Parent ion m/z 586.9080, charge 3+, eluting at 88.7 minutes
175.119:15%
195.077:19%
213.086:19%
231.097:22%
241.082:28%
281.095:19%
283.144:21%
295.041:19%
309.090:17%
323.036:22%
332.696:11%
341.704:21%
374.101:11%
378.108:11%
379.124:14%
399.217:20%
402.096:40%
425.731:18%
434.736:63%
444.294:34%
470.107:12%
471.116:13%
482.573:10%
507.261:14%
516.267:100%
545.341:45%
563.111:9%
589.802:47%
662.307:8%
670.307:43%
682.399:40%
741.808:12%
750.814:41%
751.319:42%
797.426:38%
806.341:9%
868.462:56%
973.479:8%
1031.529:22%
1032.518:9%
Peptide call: EEC[+58.0055]C[+58.0055]FYADHTGLVR
Match probability: 75%
Other contenders: EEC[+58.0055]C[+58.0055]FYADHTGIVR 25%
Measured neutral mass: 1757.702 Da
Peak assignments for the first candidate: 175.119 is y(1) | 231.097 is a(2) | 241.082 is b(2)-H2O | 281.095 is C[+58.0055]F-CO internal | 295.041 is C[+58.0055]C[+58.0055]-CO internal | 309.090 is C[+58.0055]F internal | 323.036 is C[+58.0055]C[+58.0055] internal | 332.696 is y(6)-H2O++ | 341.704 is y(6)++ | 399.217 is y(7)++ | 402.096 is b(3)-H2O | 425.731 is y(8)-H2O++ | 434.736 is y(8)++ | 444.294 is y(4) | 470.107 is C[+58.0055]C[+58.0055]F internal | 507.261 is y(9)-H2O++ | 516.267 is y(9)++ | 545.341 is y(5) | 563.111 is b(4)-H2O | 589.802 is y(10)++ | 670.307 is y(11)++ | 682.399 is y(6) | 741.808 is y(12)-H2O++ | 750.814 is y(12)++ | 751.319 is y(12)++ 13C | 797.426 is y(7) | 868.462 is y(8) | 1031.529 is y(9)

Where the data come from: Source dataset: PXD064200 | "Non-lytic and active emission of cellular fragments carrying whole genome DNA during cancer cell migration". The sample was sourced from Mus musculus. Enzyme: trypsin. Source instrument: Orbitrap Fusion.